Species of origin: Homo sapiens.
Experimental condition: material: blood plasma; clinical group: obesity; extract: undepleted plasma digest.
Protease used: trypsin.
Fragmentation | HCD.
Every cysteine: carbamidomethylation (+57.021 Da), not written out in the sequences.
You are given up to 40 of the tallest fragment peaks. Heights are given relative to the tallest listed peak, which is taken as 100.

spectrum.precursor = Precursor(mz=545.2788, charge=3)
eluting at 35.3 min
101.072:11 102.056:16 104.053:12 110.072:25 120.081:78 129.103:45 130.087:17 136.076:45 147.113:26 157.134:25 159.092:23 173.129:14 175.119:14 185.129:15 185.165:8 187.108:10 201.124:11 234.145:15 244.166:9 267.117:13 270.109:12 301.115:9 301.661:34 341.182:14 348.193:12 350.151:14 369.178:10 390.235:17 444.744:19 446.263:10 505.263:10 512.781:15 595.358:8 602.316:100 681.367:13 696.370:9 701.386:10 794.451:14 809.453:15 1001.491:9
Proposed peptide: ALYWVN(deam)GQVPDGVSK (confidence 90%) / ALYWVNGQ(deam)VPDGVSK (confidence 10%)
The fragments leave the site open.
Modifications: deamidation on N6 | Chemical formula: C75H112N18O23 | Precursor error: -0.1 ppm | Explained intensity: 60% | Organism: Homo sapiens | Observed mass: 1632.815 Da | Order not shown by the fragments: A1-L2, W4-V5, N6-Q8, G12-V13
Peak assignments, assuming the first:
- y1+ +K, 147.113
- y2+ +S, 234.145
- y4+ +GV, 390.235
- y5+ +D, 505.263
- y6+ +P, 602.316
- y6++, 301.661
- y7+ +V, 701.386
- y10+ +N(deam)GQ, 1001.491
- b2+ +AL, 185.129
- b3+ +Y, 348.193
- y1-H2O+, 129.103
- y1-NH3+, 130.087
- y4-NH3++, 187.108
- a2+, 157.134
- int. PDG, 270.109
- int. N(deam)GQ, 301.115
- int. YW, 350.151
- int. VPDG, 369.178
- imm. Q, 101.072
- imm. Y, 136.076
- imm. W, 159.092